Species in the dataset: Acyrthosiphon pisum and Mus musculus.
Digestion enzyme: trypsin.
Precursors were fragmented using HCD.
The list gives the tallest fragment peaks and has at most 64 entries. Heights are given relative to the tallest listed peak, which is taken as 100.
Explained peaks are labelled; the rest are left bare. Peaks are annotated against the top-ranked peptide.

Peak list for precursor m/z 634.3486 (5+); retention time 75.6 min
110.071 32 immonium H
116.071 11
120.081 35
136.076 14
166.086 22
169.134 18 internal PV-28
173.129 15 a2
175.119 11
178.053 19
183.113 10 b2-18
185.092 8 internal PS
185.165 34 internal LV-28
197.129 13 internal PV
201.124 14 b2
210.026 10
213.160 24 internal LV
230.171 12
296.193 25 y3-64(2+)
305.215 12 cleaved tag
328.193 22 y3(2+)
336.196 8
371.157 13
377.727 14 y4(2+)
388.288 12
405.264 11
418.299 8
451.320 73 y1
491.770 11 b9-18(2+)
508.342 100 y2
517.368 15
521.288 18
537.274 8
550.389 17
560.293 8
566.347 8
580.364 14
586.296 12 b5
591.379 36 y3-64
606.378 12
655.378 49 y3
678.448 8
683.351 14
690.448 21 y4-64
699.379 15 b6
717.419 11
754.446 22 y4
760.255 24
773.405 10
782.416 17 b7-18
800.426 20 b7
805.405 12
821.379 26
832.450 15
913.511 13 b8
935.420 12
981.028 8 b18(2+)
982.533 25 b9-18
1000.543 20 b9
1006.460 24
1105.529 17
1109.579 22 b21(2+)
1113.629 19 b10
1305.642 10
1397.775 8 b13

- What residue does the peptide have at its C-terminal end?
  Lysine (K).

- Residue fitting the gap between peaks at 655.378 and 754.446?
  A difference of 99.068 is observed; it matches valine (V), residue mass 99.068.

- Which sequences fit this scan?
  1. VTDRNITLSLVANPSHLEAADPVVM[+15.9949]GK[+304.2071]: 99%

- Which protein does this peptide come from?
  2-oxoglutarate dehydrogenase complex component E1 (Ogdh, Q60597, Mus musculus), residues 361 to 387.